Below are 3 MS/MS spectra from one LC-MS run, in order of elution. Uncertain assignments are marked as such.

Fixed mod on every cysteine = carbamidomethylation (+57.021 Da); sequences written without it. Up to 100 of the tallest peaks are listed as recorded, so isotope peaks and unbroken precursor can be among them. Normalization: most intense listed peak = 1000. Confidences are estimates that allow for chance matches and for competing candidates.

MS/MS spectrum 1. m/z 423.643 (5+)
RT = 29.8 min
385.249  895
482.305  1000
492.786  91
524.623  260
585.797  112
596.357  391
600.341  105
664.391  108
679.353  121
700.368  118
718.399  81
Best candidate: FKPGIDEKTFNLKNPPLR (0.90)
Cleavages seen: 6 of 17; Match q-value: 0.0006
Fragment matches: 385.249: y3+, 482.305: y4+, 524.623: y13+++, 596.357: y5+, 600.341: y10++, 664.391: y11++

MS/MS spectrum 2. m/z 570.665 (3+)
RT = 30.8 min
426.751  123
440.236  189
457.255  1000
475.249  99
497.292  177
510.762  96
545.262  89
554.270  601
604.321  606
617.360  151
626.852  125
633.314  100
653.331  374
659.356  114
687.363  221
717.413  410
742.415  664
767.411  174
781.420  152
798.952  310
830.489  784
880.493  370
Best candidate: LLDSKSHVLLFPGGAR (0.90)
Cleavages seen: 7 of 15; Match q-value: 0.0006; Taxon: Arabidopsis thaliana
Fragment matches: 440.236: y5-NH3+, 457.255: y5+, 497.292: b9++, 604.321: y6+, 717.413: y7+, 742.415: y14++, 781.420: b7+, 798.952: y15++, 830.489: y8+, 880.493: b8+

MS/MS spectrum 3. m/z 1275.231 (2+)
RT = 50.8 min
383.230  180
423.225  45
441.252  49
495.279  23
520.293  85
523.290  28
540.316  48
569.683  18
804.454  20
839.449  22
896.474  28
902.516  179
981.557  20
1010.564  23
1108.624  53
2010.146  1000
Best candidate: QALQVPLDLESALGLVPFFKPPGL (0.60); alternatively other (0.40)
Fragment matches: 383.230: y4+, 441.252: b4+, 520.293: int PFFK, 523.290: b5-NH3+, 540.316: b5+, 902.516: y8+, 2010.146: y19+

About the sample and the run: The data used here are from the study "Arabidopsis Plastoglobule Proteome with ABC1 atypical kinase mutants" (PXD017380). Taxonomy: Arabidopsis thaliana. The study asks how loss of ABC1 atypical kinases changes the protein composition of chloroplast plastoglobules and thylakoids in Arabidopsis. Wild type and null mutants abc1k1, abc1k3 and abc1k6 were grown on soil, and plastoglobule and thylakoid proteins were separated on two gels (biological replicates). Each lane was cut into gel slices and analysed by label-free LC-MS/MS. Sample conditions: strain: Col-0; time: 2.5 weeks growth; medium: soil, 16 hour photoperiod. The protease here was trypsin. Spectrometer: Q Exactive.